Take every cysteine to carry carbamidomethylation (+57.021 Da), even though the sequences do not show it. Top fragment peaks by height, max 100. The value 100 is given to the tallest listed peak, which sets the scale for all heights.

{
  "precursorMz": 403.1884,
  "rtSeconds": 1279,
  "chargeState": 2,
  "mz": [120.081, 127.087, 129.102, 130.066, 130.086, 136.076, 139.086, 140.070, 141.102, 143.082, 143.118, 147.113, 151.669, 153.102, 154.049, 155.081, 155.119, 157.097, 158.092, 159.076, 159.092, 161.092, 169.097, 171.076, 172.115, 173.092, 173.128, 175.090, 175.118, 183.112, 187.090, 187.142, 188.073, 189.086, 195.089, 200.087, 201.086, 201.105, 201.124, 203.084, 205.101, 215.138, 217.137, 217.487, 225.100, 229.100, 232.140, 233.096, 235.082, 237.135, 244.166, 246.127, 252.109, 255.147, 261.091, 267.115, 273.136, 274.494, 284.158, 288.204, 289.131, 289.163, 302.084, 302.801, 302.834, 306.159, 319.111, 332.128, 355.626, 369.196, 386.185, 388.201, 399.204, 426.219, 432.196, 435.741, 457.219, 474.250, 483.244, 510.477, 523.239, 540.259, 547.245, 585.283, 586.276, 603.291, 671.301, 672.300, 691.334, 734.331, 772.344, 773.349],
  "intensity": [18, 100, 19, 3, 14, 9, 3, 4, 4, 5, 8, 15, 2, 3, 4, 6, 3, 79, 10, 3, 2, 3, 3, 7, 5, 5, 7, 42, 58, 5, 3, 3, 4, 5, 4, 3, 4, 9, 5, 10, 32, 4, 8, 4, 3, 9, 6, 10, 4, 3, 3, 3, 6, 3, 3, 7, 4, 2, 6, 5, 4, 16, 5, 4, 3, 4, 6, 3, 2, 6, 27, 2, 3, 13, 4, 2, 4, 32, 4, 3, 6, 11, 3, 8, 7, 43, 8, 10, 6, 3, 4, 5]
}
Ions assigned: 158.092 y1-NH3+, 175.090 a2+, 175.118 y1+, 203.084 b2+, 289.131 y2-NH3+, 306.159 y2+, 332.128 b3+, 386.185 y3-NH3+, 457.219 y4-NH3+, 474.250 y4+, 585.283 y5-H2O+, 603.291 y5+, 734.331 y6+
What it could be:
  AMEAPMR [0.99]
PTMs: none | Bonds covered: 5 of 6 | Organism: Proteus mirabilis | Observed mass: 804.362 Da

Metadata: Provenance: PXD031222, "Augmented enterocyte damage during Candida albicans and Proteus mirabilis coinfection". Species listed for the study: Candida albicans and Proteus mirabilis HI4320. Digestion of the proteins employed trypsin. Instrument | Q Exactive HF.